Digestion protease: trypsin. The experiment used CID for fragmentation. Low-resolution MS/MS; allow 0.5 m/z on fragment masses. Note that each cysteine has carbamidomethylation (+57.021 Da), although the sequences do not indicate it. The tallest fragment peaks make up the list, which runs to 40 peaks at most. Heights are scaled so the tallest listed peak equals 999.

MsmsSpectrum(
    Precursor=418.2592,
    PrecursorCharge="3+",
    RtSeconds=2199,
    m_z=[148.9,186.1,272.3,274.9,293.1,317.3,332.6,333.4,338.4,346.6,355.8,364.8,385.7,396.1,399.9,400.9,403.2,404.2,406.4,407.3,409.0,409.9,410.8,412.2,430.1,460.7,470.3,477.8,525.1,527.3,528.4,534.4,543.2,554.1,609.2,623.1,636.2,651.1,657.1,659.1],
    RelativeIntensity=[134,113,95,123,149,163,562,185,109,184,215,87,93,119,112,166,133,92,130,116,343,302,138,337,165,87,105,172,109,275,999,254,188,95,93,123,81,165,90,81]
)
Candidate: AELPNGKLLAVK
Probability correct: 0.99
PTMs: none
Formula: C57H101N15O16
Calculated monoisotopic mass: 1251.7551 Da
Bond coverage: 4 of 11
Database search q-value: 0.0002
Neutral mass: 1251.756 Da
Stretches of unproven order: A1-L3, P4-N5, G6-K7, L9-K12
Identified fragments: 364.8 y7^2 | 430.1 y4 | 470.3 y9^2 | 525.1 b5 | 543.2 y5